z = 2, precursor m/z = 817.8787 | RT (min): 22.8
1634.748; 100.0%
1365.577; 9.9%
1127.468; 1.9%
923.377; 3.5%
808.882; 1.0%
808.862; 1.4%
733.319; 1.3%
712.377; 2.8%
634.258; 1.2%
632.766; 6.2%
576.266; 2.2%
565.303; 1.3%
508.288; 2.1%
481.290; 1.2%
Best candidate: AVVTHGFTMDENGEK, 0.90
Mods: none | Elemental formula: C69H107N19O25S | Explained intensity: 95% | Cleavages seen: 6 of 14 | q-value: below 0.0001 | From protein: Isoleucine--tRNA ligase (ileS, Q9AAA5) | Protein positions: 628-642 | Taxon: Caulobacter vibrioides | Order not shown by the fragments: A1-V3, T8-D10, E11-K15
Interpreted peaks:
1634.748; 100.0% = p
1365.577; 9.9% = y(12)
1127.468; 1.9% = y(10)
923.377; 3.5% = y(8)
808.882; 1.0% = unknown
808.862; 1.4% = unknown
733.319; 1.3% = unknown
712.377; 2.8% = b(7)
634.258; 1.2% = unknown
632.766; 6.2% = y(11)^2
576.266; 2.2% = y(5)
565.303; 1.3% = b(6)
508.288; 2.1% = b(5)
481.290; 1.2% = unknown

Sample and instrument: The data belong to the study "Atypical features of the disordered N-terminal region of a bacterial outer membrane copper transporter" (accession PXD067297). Sample organism: Caulobacter vibrioides NA1000. The sample: strain: NA1000; medium: PYE. Peptides were generated by digestion with trypsin. The data come from timsTOF Pro.